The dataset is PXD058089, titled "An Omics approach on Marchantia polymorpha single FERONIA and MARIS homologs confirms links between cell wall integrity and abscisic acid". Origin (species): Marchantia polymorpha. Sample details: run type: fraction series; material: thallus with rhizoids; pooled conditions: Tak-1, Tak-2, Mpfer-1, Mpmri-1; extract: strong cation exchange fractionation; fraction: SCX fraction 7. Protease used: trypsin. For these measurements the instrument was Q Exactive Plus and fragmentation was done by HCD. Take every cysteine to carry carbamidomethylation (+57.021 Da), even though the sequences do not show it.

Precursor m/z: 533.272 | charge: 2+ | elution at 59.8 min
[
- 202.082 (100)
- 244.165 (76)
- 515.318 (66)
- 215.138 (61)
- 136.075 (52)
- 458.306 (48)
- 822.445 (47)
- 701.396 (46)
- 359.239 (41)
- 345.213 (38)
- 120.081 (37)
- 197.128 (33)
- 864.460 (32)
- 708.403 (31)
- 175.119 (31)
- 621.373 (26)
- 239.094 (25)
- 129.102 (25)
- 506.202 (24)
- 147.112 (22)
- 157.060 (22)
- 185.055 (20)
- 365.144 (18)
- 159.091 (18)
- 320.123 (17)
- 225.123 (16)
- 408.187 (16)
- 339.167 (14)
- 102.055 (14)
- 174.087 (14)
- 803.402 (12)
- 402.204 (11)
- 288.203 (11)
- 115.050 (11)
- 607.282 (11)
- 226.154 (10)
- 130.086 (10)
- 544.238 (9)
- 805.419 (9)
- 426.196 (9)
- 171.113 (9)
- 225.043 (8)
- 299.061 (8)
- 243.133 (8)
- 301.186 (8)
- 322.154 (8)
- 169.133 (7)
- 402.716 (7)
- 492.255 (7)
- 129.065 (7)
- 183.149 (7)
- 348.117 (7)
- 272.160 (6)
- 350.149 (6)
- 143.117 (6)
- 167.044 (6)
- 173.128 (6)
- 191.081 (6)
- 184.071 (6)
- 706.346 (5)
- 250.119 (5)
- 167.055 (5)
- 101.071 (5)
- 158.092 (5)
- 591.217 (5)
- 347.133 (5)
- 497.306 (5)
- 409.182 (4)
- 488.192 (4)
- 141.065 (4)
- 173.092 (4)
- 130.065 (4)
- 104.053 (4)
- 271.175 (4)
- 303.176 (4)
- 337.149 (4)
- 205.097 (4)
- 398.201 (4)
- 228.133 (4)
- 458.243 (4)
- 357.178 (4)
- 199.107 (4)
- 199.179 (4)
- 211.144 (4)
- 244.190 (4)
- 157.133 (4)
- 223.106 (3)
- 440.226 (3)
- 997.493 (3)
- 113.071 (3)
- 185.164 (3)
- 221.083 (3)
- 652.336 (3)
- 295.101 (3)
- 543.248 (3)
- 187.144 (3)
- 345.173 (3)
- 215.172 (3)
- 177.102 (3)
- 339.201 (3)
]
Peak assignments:
* 129.10 = y1-H2O
* 130.09 = y1-NH3
* 136.08 = Imm-Y
* 143.12 = int GI-CO
* 147.11 = y1
* 159.09 = Imm-W
* 171.11 = int GI
* 174.09 = a2
* 184.07 = b2-H2O
* 185.06 = b2-NH3
* 187.14 = int IT-CO
* 197.13 = int IT-H2O
* 199.11 = int TP
* 202.08 = b2
* 215.14 = int IT
* 226.15 = y2-H2O
* 244.17 = y2
* 272.16 = int GIT
* 322.15 = int YW-CO
* 337.15 = a3
* 345.21 = y3
* 347.13 = b3-H2O
* 348.12 = b3-NH3
* 350.15 = int YW
* 365.14 = b3
* 497.31 = y5-H2O
* 515.32 = y5
* 591.22 = b5-NH3
* 701.40 = y6
* 864.46 = y7
Candidate peptides: {"SNYWGITPK": 0.99}
PTMs: none
Intensity explained: 50%
Backbone bonds with an ion: 6 of 8
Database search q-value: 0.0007
From protein: Ubiquinol oxidase (AXG93_2550s1220, A0A176VLI5)
Residues: 112-120
Protein's organism: Marchantia polymorpha
Neutral mass: 1064.529 Da
Order taken from the database: S1-N2, G5-I6
Apparently also in the isolation window: ELNSYVALR, charge 2, m/z 532.79; its peaks: y1 175.12, b2 243.13, y2 288.20, b3 357.18, y3 359.24, y4 458.31, y5 621.37, y6 708.40, y7 822.45